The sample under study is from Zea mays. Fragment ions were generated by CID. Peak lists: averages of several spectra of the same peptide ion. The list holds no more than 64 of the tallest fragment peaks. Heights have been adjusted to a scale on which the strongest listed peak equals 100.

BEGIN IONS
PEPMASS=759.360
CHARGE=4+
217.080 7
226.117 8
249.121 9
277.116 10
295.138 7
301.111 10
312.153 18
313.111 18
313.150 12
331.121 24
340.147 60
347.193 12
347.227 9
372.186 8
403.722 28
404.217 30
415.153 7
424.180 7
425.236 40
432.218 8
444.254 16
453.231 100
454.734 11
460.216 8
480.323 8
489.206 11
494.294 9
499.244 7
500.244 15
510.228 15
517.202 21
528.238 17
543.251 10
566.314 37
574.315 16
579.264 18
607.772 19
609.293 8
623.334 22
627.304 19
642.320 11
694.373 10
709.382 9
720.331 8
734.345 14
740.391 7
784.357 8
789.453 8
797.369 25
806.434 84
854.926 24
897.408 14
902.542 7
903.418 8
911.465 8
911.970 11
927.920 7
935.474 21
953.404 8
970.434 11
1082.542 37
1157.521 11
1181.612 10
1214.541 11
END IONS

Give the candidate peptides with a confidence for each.
DTNWPLGWPIGGFPGPQGPYYC[+57.0215]GIGAEK - almost certain, 99%

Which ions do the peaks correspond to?
217.080 = b2; 313.111 = b3-H2O; 331.121 = b3; 347.193 = y3; 424.180 = int(PYY); 489.206 = a4; 517.202 = b4; 543.251 = int(PQGPY); 574.315 = y6; 579.264 = y10^2+; 607.772 = y11^2+; 720.331 = y13^2+; 734.345 = y7; 784.357 = b7; 797.369 = y15^2+; 897.408 = y8; 927.920 = y18^2+; 953.404 = b8-NH3; 970.434 = b8; 1157.521 = y10; 1214.541 = y11

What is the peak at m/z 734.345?
The identity of the m/z 734.345 peak is y7: the last 7 residues (CGIGAEK), charge 1+.

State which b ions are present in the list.
b2, b3, b4, b7 and b8.

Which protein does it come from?
Glutamine synthetase root isozyme 3 (GLN4, P38561), residues 138 to 165 (shared; other genes: 1).